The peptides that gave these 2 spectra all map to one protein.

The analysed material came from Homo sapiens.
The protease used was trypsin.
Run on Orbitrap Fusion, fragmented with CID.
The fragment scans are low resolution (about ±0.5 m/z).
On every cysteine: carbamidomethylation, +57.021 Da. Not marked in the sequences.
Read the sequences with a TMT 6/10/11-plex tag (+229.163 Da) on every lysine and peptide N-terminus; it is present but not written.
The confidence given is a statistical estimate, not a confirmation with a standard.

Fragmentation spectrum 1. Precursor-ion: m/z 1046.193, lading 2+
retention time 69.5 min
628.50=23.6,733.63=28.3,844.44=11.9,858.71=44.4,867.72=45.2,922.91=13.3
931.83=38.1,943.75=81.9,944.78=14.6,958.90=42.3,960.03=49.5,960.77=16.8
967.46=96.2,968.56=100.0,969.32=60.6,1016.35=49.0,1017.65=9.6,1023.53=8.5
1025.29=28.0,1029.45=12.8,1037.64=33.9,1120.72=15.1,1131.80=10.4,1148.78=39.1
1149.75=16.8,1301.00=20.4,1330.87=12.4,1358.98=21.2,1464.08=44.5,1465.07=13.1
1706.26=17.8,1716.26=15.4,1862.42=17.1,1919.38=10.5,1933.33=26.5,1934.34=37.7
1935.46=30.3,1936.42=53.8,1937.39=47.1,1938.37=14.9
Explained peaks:
ion	m/z
y(2)	733.63
y(4)	943.75
y(5)	1301.00
y(6)	1464.08
y(8)	1706.26
b(3)	628.50
b(5)	1148.78
b(7)	1358.98
b(8)	1716.26
b(8)++	858.71
b(5)-NH3	1131.80
precursor-H2O++	1037.64
y(4) M+1	944.78
b(5) M+1	1149.75
y(6) M+1	1465.07
Match: RLEYKPIKK
Match probability: 0.99

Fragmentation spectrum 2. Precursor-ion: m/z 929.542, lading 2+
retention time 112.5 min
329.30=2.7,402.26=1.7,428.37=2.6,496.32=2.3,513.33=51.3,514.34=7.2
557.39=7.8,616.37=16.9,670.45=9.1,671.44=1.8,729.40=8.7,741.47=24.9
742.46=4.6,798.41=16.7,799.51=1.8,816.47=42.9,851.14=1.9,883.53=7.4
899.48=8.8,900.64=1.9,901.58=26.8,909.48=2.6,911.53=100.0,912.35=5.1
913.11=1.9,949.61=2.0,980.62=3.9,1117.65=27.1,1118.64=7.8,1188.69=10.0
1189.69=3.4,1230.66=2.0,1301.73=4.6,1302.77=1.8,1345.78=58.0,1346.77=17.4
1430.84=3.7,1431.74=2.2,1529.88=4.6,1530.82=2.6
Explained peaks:
ion	m/z
y(4)	513.33
y(8)	949.61
y(11)	1188.69
y(12)	1301.73
y(13)	1430.84
y(14)	1529.88
b(1)	329.30
b(2)	428.37
b(3)	557.39
b(4)	670.45
b(7)	909.48
b(8)	980.62
b(10)	1230.66
b(10)++	616.37
b(11)	1345.78
y(4)-NH3	496.32
y(6) or b(5)	741.47
y(10) or b(9)	1117.65
y(4) M+1	514.34
b(4) M+1	671.44
y(11) M+1	1189.69
y(12) M+1	1302.77
b(11) M+1	1346.77
y(13) M+1	1431.74
y(14) M+1	1530.82
Match: VVEIAPAAHLDPQLR
Match probability: 0.99

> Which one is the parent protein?
Pyruvate carboxylase, mitochondrial (PC, P11498).

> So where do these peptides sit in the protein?
RLEYKPIKK (31-39), VVEIAPAAHLDPQLR (274-288).

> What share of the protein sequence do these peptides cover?
Residues covered: 24; residues in the protein: 1178; coverage: 2%.